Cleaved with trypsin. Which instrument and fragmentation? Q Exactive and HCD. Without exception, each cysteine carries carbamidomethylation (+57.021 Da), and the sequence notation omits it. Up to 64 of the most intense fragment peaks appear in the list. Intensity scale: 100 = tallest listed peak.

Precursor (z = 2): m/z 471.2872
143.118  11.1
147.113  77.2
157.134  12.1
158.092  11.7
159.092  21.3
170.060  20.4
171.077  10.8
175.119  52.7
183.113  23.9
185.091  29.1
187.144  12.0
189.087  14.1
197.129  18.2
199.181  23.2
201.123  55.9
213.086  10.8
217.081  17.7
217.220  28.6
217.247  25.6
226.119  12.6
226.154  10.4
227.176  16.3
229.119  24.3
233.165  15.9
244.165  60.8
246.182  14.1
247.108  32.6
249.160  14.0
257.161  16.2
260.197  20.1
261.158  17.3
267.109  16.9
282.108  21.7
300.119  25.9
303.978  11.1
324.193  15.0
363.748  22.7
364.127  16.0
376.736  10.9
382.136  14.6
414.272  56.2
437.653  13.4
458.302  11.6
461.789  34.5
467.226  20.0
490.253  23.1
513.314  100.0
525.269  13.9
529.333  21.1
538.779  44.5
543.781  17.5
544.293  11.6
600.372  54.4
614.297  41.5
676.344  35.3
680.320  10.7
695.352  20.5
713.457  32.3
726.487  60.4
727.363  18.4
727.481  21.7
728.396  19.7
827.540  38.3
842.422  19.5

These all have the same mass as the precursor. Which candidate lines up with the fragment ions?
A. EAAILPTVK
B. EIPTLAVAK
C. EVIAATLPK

Choose C, EVIAATLPK.

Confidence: high, 99%
Fragment assignments: 147.113 [y1], 201.123 [a2], 226.154 [y2-H2O], 229.119 [b2], 244.165 [y2], 324.193 [b3-H2O], 458.302 [y4], 529.333 [y5], 600.372 [y6], 713.457 [y7]